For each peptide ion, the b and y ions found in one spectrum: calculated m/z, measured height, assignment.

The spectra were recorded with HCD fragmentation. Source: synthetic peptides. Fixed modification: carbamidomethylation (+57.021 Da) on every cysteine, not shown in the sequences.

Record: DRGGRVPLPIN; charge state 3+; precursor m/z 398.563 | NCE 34
133.061	357	y1
246.145	3	y2
271.643	33	b5^2
272.135	14	b2
321.178	94	b6^2
343.198	7	y3
369.704	60	b7^2
426.246	999	b8^2
461.777	3	y9^2
474.772	259	b9^2
531.314	111	b10^2
542.279	3	b5
738.401	5	b7
851.485	3	b8
948.537	6	b9

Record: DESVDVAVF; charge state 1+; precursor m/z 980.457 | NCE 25
166.086	11	y1
245.077	104	b2
265.155	45	y2
332.109	144	b3
336.192	20	y3
431.177	146	b4
435.260	22	y4
546.204	483	b5
550.287	20	y5
645.273	423	b6
716.310	999	b7
815.378	398	b8

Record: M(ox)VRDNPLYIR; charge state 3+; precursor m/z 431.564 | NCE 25
175.119	67	y1
226.137	18	y3^2
247.111	5	b2
259.623	3	b4^2
288.203	95	y2
316.645	112	b5^2
331.205	193	y5^2
365.171	113	b6^2
451.266	999	y3
518.239	11	b4
523.791	49	y8^2
564.350	170	y4
573.325	33	y9^2
632.282	772	b5
661.403	98	y5
842.419	21	b7

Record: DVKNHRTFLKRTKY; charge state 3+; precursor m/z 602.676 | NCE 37
182.081	63	y1
215.103	56	b2
310.176	30	y2
343.198	12	b3
375.704	25	b6^2
411.224	20	y3
426.228	9	b7^2
457.241	28	b4
499.762	9	b8^2
556.304	13	b9^2
567.325	45	y4
606.864	121	y9^2
620.352	11	b10^2
675.394	416	y10^2
695.420	85	y5
698.402	15	b11^2
732.415	999	y11^2
748.926	10	b12^2
796.463	938	y12^2
808.504	70	y6
812.973	39	b13^2
845.997	23	y13^2
955.572	51	y7
1056.620	63	y8

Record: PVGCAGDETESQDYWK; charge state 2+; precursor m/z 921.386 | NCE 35
147.113	536	y1
197.128	999	b2
254.150	835	b3
333.192	856	y2
414.181	364	b4
485.218	137	b5
496.255	570	y3
611.282	583	y4
657.266	204	b7
739.341	118	y5
786.309	120	b8
826.373	547	y6
1056.463	292	y8
1185.506	330	y9
1346.516	161	b13
1357.554	356	y11
1428.591	249	y12
1645.643	194	y14

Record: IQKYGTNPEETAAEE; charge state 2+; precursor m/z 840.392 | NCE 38
148.060	627	y1
242.150	999	b2
277.103	276	y2
348.140	153	y3
370.245	160	b3
419.177	54	y4
451.740	60	b8^2
516.261	100	b9^2
520.225	45	y5
533.308	363	b4
580.783	66	b10^2
590.330	80	b5
631.307	52	b11^2
691.377	84	b6
805.420	350	b7
875.363	77	y8
1031.516	94	b9
1160.558	57	b10
1261.606	22	b11
1332.643	23	b12
1438.633	23	y13